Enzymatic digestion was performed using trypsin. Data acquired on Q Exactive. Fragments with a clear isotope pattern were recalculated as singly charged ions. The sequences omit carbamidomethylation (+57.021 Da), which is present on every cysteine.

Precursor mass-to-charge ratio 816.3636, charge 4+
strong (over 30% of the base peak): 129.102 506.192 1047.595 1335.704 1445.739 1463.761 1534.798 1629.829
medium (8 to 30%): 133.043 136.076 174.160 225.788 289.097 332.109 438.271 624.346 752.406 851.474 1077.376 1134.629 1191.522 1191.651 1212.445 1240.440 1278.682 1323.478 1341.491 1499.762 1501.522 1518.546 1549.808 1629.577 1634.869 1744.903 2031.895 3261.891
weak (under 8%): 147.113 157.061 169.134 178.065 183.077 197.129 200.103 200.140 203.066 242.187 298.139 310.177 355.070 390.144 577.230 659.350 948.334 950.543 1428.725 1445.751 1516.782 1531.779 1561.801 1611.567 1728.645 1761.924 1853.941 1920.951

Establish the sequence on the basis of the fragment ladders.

The precursor, m/z 816.3636 with charge state 4+, has neutral mass 3261.425 Da.

Series: y; read from: C-terminus; start: water plus a proton (19.018):
y1 147.113: +128.095 = K
y ion 624.346: +477.233 = an unresolved gap
y ion 752.406: +128.060 = Q
y ion 851.474: +99.068 = V
y ion 950.543: +99.069 = V
y ion 1047.595: +97.052 = P
y ion 1134.629: +87.034 = S
y ion 1191.651: +57.022 = G
y ion 1278.682: +87.031 = S
y ion 1335.704: +57.022 = G
y ion 1463.761: +128.057 = Q
y ion 1534.798: +71.037 = A
y ion 1761.924: +227.126 = a gap (could be A + R, or L/I + N, or Q + V, in either order)
From: last y ion; to: whole peptide (MH+); difference: 1500.51 = an unresolved gap

b ladder, starting at 1.007 for a proton, read from the N-terminus:
b2 203.066: +202.059 = a gap (could be A + M, or D + S, in either order)
b3 332.109: +129.043 = E
b ion 948.334: +616.225 = an unresolved gap
b ion 1077.376: +129.042 = E
b ion 1240.440: +163.064 = Y
b ion 1341.491: +101.051 = T
b ion 1501.522: +160.031 = C(+57.02)
b ion 1629.577: +128.055 = Q
b ion 1728.645: +99.068 = V

From these steps alone: <202.059>E<616.225>EYTCQVAQGSGSPVVQ<477.233>K.

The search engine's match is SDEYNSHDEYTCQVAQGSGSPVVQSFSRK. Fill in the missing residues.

Gap 202.059 -> SD (202.059)
Gap 616.225 -> YNSHD (616.224)
Gap 477.233 -> SFSR (477.234)
Whole peptide: calculated 3261.427 Da, measured 3261.425.

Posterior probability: 99%
Peak assignments: {"1534.798": "y(15)", "1047.595": "y(9)", "1335.704": "y(13)", "1463.761": "y(14)", "129.102": "y(1)-18", "1323.478": "b(11)-18", "1240.440": "b(10)", "752.406": "y(6)", "1341.491": "b(11)", "851.474": "y(7)", "1077.376": "b(9)", "1191.651": "y(11)", "624.346": "y(5)", "1278.682": "y(12)", "136.076": "imm Y", "1212.445": "a(10)", "289.097": "internal CQ", "1501.522": "b(12)", "1629.577": "b(13)", "133.043": "imm C(cam)", "1134.629": "y(10)", "1744.903": "y(17)-17", "332.109": "b(3)", "200.103": "internal AQ", "1611.567": "b(13)-18", "1516.782": "y(15)-18", "1728.645": "b(14)", "203.066": "b(2)", "1445.751": "y(14)-18", "950.543": "y(8)", "197.129": "internal PV", "169.134": "internal PV-28", "147.113": "y(1)", "948.334": "b(8)", "390.144": "internal TCQ", "1761.924": "y(17)", "659.350": "y(13)-18^2"}